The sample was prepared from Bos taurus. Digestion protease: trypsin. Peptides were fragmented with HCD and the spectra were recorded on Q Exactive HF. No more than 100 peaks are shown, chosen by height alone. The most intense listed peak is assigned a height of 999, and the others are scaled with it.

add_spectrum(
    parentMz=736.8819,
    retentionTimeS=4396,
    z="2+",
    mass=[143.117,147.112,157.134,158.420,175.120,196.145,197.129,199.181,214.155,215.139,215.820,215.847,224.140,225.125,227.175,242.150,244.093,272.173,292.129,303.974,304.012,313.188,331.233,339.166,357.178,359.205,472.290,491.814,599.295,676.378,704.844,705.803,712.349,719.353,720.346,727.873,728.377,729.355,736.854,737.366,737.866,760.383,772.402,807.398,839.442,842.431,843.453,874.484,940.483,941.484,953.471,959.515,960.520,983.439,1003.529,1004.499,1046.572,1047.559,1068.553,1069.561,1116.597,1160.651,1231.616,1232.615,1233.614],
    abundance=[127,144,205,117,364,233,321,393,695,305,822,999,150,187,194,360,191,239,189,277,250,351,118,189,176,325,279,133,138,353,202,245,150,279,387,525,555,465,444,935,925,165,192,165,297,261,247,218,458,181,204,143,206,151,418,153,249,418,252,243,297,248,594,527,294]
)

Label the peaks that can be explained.
175.120 is y1, 214.155 is a2, 224.140 is b2-H2O, 225.125 is b2-NH3, 242.150 is b2, 359.205 is y3, 472.290 is y4, 676.378 is y6, 727.873 is prec-H2O 2+, 728.377 is prec-NH3 2+, 839.442 is y7, 1068.553 is y9, 1069.561 is y9 iso1, 1231.616 is y10, 1232.615 is y10 iso1, 1233.614 is y10 iso2

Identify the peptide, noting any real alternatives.
QIYQTYGFLPSR [very high]

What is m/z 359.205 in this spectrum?
The peak at m/z 359.205 comes from y3, that is, the last 3 residues (PSR), charge 1+.

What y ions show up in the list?
y1, y3, y4, y6, y7, y9 and y10.

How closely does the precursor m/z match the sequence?
Theoretical m/z 736.8803; mass error +2.2 ppm.

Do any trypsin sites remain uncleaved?
Count: 0.